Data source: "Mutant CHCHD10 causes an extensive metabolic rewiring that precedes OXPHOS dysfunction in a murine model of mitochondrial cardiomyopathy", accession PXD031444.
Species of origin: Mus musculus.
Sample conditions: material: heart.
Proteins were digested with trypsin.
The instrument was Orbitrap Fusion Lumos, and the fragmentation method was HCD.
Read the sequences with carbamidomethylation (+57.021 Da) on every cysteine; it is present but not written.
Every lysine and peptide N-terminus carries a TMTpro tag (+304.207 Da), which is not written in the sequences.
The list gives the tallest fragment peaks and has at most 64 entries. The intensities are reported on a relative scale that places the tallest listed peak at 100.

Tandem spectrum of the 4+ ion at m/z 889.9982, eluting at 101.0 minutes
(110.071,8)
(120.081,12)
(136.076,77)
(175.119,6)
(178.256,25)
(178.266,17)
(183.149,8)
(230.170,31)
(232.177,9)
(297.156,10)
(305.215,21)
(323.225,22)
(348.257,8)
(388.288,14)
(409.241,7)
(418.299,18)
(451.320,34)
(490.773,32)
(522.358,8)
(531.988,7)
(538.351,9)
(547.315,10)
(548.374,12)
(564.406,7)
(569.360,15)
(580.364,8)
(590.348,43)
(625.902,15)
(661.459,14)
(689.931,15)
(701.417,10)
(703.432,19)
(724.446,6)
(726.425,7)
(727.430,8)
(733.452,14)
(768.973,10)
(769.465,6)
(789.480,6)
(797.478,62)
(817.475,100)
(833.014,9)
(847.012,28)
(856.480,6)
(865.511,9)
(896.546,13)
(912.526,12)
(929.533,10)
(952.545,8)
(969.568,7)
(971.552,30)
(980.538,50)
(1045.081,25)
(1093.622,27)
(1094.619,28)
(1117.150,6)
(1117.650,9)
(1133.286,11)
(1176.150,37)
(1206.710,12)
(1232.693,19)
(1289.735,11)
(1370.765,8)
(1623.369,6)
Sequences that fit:
#1 LGDLNYLIYVFPDRPKDEVYSK: good, 90%
PTMs: only the fixed ones
Molecular formula: C148[13C]21H261N31[15N]6O45
Calculated monoisotopic mass: 3555.9799 Da
Mass error: -4.6 ppm
Intensity explained: 53%
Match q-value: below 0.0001
Protein: Signal transducer and activator of transcription 5B (Stat5b, P42232)
Protein positions: 660-681
Observed mass: 3555.964 Da
Ions assigned: 120.081 (immonium F) | 136.076 (immonium Y) | 305.215 (cleaved tag) | 418.299 (b1) | 451.320 (y1) | 538.351 (y2) | 590.348 (b3) | 701.417 (y3) | 703.432 (b4) | 789.480 (a5) | 817.475 (b5) | 865.511 (y9++) | 929.533 (y5) | 952.545 (a6) | 971.552 (y11++) | 980.538 (b6) | 1045.081 (y12++) | 1093.622 (b7) | 1094.619 (y13++) | 1176.150 (y14++) | 1206.710 (b8) | 1232.693 (y15++) | 1370.765 (y17++)